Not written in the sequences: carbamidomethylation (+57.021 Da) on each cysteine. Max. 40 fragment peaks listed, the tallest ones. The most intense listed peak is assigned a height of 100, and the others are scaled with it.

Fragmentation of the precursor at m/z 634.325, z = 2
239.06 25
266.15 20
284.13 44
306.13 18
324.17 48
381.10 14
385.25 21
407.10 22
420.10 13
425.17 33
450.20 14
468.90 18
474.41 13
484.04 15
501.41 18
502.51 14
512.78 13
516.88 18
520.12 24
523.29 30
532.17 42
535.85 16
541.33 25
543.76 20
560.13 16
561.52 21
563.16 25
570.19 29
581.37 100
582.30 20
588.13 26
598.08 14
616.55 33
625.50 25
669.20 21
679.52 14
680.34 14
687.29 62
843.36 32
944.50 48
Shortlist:
* GEHTYVPVTHK (0.99)
Bonds covered: 7 of 10 | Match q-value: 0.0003 | Protein: Aspartic proteinase (LOC101258673, A0A3Q7HDP5) | Organism: Solanum lycopersicum | Precursor neutral mass: 1266.635 Da | Residues whose order the peaks leave open: G1-E2, P7-V8, H10-K11
Fragment assignments:
y_2 284.13
y_3 385.25
y_5 581.37
y_6 680.34
y_7 843.36
y_8 944.50
y_9^2+ 541.33
b_3 324.17
b_4 425.17
b_5 588.13
b_6 687.29
y_2-H2O 266.15
b_3-H2O 306.13
b_4-H2O 407.10
b_5-H2O 570.19
b_6-H2O 669.20
precursor-H2O^2+ 625.50
y_5 M+1 582.30

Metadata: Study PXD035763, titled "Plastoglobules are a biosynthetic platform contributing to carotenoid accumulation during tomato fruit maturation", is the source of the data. Species: Solanum lycopersicum. Peptides were generated by digestion with trypsin. These spectra were measured on Orbitrap Exploris 480. Fragment tolerance: 0.5 m/z.